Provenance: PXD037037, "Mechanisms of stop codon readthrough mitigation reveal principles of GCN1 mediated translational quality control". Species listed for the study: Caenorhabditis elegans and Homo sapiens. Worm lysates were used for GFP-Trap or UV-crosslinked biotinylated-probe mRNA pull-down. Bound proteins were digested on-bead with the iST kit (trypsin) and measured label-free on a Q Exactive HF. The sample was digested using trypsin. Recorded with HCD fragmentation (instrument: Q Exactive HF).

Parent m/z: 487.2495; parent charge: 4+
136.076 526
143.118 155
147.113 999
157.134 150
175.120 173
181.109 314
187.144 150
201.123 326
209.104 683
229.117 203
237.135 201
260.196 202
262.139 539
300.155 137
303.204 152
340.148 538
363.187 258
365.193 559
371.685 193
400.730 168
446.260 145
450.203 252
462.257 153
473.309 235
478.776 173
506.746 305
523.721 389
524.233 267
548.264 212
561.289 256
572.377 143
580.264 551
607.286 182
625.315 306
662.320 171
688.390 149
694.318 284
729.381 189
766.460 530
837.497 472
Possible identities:
1. ISERPYHEM(ox)LLDAIDK [good, 90%]
Modifications: oxidation on M9
Precursor mass error: +3.8 ppm
Share of listed intensity explained: 32%
Cleavages seen: 7 of 15
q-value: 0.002
Organism: Caenorhabditis elegans
Precursor neutral mass: 1944.969 Da
Peak labels: 136.076 -> imm Y, 147.113 -> y1, 201.123 -> b2, 262.139 -> y2, 300.155 -> int(LDA), 446.260 -> y4, 506.746 -> b8^2+, 561.289 -> y5, 580.264 -> b9^2+